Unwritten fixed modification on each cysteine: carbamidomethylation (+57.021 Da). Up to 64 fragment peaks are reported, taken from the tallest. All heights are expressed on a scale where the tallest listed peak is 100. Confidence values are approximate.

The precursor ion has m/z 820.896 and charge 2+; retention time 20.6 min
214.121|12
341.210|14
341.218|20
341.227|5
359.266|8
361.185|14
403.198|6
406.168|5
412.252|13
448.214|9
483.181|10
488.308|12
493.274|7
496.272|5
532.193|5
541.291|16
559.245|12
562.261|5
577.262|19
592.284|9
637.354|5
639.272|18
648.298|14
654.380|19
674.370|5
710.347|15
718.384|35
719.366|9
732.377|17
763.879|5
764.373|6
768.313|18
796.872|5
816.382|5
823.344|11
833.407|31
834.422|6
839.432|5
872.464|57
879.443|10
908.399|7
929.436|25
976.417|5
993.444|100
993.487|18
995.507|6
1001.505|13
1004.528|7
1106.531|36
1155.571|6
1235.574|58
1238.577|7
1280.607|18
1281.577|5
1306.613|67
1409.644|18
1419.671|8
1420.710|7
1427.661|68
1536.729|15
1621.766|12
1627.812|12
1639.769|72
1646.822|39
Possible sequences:
1. NVFSEANFEDEVLK (very strong, 99%)
Elemental formula: C73H109N17O26
Calculated monoisotopic mass: 1639.7730 Da
Explained intensity: 23%
Backbone bonds with an ion: 10 of 13
Taxon: Akkermansia muciniphila
Measured neutral mass: 1639.777 Da
Order not shown by the fragments: E9-D10, V12-K14
Assignments:
y12	1427.66
b5	577.26
y8	993.49
y12-H2O	1409.64
y11	1280.61
y6	732.38
b3	361.19
b6	648.30
b2	214.12
b5-H2O	559.25
y4	488.31
y7	879.44
b4	448.21
y3	359.27
y13^2 iso1	764.37
y13^2	763.88

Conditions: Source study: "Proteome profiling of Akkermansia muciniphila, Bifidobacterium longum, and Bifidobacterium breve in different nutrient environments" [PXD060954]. Species of origin: Akkermansia muciniphila ATCC BAA-835. The sample: strain: ATCC BAA-835; treatment: monoculture; medium: BHI base medium; material: cell pellet; time: 24 h. The protease used was trypsin. Run on timsTOF Pro.